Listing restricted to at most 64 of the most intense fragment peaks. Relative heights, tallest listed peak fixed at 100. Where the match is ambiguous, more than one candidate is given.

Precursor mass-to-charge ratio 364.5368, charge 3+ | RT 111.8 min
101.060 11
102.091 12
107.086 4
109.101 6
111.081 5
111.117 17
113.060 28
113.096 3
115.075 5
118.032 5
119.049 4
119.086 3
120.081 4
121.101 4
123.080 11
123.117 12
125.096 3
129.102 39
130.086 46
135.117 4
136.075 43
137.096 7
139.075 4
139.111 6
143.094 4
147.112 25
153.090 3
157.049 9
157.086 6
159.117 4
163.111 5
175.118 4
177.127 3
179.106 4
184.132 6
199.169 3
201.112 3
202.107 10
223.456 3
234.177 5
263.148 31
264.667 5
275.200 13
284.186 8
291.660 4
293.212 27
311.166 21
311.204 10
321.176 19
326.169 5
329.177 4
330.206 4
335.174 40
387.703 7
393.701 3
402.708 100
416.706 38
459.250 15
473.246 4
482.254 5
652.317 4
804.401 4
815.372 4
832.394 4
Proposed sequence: RRPDGSYIK
Posterior probability: 99%
Runners-up: -
Modifications: none | Chemical formula: C47H78N16O14 | Precursor mass error: +0.2 ppm | Share of listed intensity explained: 37% | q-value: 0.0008 | Neutral mass: 1090.589 Da
Assignments: 129.10: y1-H2O, 130.09: y1-NH3, 136.08: immonium Y, 147.11: y1, 263.15: b4 2+, 291.66: b5 2+, 326.17: b6-H2O 2+, 335.17: b6 2+, 416.71: b7 2+, 473.25: b8 2+, 652.32: b6-NH3, 815.37: b7-NH3

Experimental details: For digestion, trypsin was used. Instrument: orbitrap; fragmentation: HCD.